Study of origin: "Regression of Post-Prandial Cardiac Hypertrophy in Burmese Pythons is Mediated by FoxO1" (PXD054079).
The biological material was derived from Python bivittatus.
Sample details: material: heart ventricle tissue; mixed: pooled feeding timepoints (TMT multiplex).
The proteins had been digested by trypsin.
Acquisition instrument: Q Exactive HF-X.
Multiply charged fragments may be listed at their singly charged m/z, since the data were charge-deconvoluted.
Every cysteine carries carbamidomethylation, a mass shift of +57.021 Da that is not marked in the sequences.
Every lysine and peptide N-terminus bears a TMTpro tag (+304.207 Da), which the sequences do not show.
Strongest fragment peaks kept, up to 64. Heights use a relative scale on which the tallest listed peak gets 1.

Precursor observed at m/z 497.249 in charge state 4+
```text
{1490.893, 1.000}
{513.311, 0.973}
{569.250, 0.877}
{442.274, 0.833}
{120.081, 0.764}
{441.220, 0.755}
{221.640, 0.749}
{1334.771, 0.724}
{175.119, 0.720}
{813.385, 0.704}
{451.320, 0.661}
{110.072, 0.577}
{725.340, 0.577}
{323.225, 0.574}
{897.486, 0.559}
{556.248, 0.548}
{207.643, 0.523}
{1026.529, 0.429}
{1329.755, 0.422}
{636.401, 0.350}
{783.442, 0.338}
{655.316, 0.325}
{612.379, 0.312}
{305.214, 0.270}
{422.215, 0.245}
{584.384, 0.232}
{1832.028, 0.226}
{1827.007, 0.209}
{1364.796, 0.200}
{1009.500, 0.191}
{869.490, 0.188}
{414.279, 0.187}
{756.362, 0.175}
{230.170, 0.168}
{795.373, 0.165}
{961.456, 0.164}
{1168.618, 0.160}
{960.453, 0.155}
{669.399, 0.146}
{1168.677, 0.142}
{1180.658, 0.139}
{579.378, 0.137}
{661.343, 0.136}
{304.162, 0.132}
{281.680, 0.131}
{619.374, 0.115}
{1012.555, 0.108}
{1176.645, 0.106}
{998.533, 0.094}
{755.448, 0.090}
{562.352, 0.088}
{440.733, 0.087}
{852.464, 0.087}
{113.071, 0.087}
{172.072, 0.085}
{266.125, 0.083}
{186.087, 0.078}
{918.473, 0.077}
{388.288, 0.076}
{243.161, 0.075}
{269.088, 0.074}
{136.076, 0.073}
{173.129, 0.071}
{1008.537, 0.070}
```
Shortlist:
1) HAVGNNEFGTVDHER, confident, 99%
Mods: only the fixed ones
Theoretical neutral mass: 1984.9676 Da
Intensity explained: 56%
Source protein: [Pyruvate dehydrogenase [acetyl-transferring]]-phosphatase 1, mitochondrial (PDP1, A0A9F2WHJ4)
Organism: Python bivittatus
Residues whose order the peaks leave open: none
Marked peaks:
513.311,b(2)
442.274,b(1)
120.081,immonium F
441.220,y(3)
221.640,b(1)^2+
175.119,y(1)
813.385,y(7)
110.072,immonium H
897.486,b(6)
556.248,y(4)
1026.529,b(7)
783.442,b(5)
655.316,y(5)
612.379,b(3)
305.214,intact tag
584.384,a(3)
1009.500,b(7)-17
869.490,a(6)
414.279,a(1)
756.362,y(6)
795.373,y(7)-18
961.456,y(8) isotope
960.453,y(8)
669.399,b(4)
304.162,y(2)
998.533,a(7)
755.448,a(5)
440.733,b(6)-17^2+
172.072,GN internal
186.087,y(4)^3+